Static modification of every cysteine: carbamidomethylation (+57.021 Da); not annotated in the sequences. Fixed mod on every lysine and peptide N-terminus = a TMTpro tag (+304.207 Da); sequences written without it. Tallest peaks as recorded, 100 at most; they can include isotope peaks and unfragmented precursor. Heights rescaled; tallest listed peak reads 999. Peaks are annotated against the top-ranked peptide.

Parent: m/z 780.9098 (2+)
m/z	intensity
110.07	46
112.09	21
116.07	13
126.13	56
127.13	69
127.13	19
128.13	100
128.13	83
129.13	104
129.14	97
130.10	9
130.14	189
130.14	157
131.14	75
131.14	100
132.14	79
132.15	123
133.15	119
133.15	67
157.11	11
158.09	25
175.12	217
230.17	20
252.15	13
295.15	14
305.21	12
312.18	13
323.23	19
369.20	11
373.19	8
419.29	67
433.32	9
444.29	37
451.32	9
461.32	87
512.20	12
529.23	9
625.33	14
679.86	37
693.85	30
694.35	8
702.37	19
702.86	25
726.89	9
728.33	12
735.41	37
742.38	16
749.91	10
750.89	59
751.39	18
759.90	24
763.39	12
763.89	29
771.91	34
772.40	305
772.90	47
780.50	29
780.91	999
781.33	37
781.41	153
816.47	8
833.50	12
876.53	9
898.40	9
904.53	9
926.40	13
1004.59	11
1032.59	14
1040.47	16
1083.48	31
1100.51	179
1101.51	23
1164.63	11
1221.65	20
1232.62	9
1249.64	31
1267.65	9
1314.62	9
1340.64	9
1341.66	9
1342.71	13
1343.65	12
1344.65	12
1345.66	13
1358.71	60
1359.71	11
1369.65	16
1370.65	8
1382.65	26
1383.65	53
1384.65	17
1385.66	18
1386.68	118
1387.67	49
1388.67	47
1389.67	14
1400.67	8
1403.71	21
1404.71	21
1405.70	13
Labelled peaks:
m/z 175.12: y1
m/z 312.18: y2
m/z 369.20: y3
m/z 529.23: y4
m/z 728.33: y6
m/z 1100.51: y9
m/z 461.32: b1
m/z 833.50: b4
m/z 904.53: b5
m/z 1032.59: b6
m/z 1249.64: b8
m/z 625.33: b8++
m/z 693.85: b9++
m/z 157.11: y1-H2O
m/z 158.09: y1-NH3
m/z 295.15: y2-NH3
m/z 512.20: y4-NH3
m/z 1083.48: y9-NH3
m/z 816.47: b4-NH3
m/z 1232.62: b8-NH3
m/z 433.32: a1
m/z 876.53: a5
m/z 1004.59: a6
m/z 1221.65: a8
m/z 771.91: parent-H2O++
m/z 772.40: parent-NH3++
m/z 780.91: parent++
m/z 373.19: int PFQ
m/z 110.07: immonium H
m/z 112.09: immonium R-NH3
m/z 305.21: intact tag
m/z 126.13: reporter
m/z 127.13: reporter
m/z 127.13: reporter
m/z 128.13: reporter
m/z 128.13: reporter
m/z 129.13: reporter
m/z 129.14: reporter
m/z 130.14: reporter
m/z 130.14: reporter
m/z 131.14: reporter
m/z 131.14: reporter
m/z 132.14: reporter
m/z 132.15: reporter
m/z 133.15: reporter
m/z 133.15: reporter
m/z 694.35: b9++ isotope
m/z 772.90: parent-NH3++ isotope
m/z 781.41: parent++ isotope
m/z 1101.51: y9 isotope
Top candidate: RPFQAQCGHR - firm, 99%
Chemical formula: C60[13C]7H106N22[15N]2O17S | Monoisotopic mass: 1559.8064 Da | Share of listed intensity explained: 77% | Protein: TNF receptor-associated factor 2 (TRAF2, Q12933) | Protein positions: 43-52 | Taxon: Homo sapiens | Precursor neutral mass: 1559.805 Da

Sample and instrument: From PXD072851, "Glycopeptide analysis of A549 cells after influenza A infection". Experimental condition: organism: Homo sapiens; influenza A virus; strain: A549; material: cells; fraction: F14. Proteolysis was carried out with trypsin. The experiment used HCD for fragmentation.